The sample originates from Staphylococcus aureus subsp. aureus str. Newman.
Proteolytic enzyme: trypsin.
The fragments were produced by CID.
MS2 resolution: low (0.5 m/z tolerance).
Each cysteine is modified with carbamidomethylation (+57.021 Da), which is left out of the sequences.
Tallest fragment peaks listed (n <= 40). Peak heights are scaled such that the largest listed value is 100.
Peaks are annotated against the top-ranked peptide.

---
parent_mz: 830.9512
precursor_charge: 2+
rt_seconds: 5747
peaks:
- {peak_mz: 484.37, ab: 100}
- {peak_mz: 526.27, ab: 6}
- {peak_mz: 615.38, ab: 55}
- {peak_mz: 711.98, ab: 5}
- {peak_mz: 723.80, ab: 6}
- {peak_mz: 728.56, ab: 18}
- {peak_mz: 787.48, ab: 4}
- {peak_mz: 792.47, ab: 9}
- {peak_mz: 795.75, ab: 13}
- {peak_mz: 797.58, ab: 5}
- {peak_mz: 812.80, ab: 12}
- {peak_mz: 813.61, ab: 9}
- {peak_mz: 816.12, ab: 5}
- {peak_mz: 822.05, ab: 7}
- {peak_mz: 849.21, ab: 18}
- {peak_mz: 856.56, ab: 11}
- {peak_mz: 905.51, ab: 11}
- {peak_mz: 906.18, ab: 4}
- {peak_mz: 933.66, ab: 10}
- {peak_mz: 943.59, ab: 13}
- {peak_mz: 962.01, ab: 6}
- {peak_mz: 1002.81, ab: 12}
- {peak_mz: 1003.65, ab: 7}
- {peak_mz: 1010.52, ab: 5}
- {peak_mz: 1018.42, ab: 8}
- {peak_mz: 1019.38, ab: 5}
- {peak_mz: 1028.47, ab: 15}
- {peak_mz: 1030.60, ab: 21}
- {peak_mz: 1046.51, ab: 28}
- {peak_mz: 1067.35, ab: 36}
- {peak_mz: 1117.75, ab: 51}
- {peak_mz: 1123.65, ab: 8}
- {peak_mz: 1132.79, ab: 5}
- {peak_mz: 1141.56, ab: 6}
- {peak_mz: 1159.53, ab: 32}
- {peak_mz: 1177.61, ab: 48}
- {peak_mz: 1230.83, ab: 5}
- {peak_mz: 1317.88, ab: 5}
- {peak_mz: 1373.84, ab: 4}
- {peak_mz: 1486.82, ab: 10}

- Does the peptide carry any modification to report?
  No, none to report.

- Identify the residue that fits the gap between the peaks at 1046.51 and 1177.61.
  Subtraction gives 131.10, which matches the residue mass of methionine (M) (131.04).

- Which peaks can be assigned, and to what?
  y4: 484.37
y5: 615.38
y6: 728.56
y7: 856.56
y8: 943.59
y9: 1030.60
y10: 1117.75
y11: 1230.83
y12: 1317.88
y13^2: 723.80
b9: 933.66
b10: 1046.51
b11: 1177.61
b13: 1373.84
b14: 1486.82
b5-18: 526.27
b8-18: 787.48
b10-18: 1028.47
b11-18: 1159.53
a9: 905.51
precursor-18^2: 822.05

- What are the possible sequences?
    TLESISSSQIMPVIR (prob. 99%)

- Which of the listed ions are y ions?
  y4, y5, y6, y7, y8, y9, y10, y11, y12 and y13.

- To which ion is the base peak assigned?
  m/z 484.37 corresponds to y4, i.e. the last 4 residues (PVIR), charge 1+.